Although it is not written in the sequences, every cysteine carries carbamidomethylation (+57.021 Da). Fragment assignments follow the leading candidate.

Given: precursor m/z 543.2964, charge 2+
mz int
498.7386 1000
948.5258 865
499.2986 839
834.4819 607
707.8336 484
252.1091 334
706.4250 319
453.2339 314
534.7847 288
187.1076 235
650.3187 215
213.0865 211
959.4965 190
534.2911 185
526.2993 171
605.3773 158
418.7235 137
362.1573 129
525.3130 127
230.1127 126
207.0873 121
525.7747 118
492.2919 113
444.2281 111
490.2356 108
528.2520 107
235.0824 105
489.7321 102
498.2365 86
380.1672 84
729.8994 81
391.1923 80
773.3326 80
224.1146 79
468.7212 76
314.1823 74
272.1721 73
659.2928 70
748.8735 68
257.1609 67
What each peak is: 492.2919 [y4], 605.3773 [y5 +I], 706.4250 [y6 +T], 834.4819 [y7 +Q], 948.5258 [y8 +N], 252.1091 [b2 +HN], 380.1672 [b3 +Q], 257.1609 [y2-NH3], 235.0824 [b2-NH3], 362.1573 [b3-H2O], 224.1146 [a2], 534.2911 [precursor-H2O²⁺], 534.7847 [precursor-NH3²⁺]
ID: HNQTIFAVR
ID confidence: confident, 99%
PTMs: none | Formula: C48H76N16O13 | Monoisotopic mass: 1084.5778 Da | Precursor mass error: +0.4 ppm | Intensity explained: 38% | Bond coverage: 5 of 8 | Organism: Chaetomium thermophilum | Observed mass: 1084.578 Da | Residues the ladder does not order: F6-R9

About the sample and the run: The sample comes from Thermochaetoides thermophila. Recorded for this sample: material: purified mitochondrial complex I. The digest was prepared with trypsin. Mass spectrometer Orbitrap Fusion Lumos, fragmentation HCD.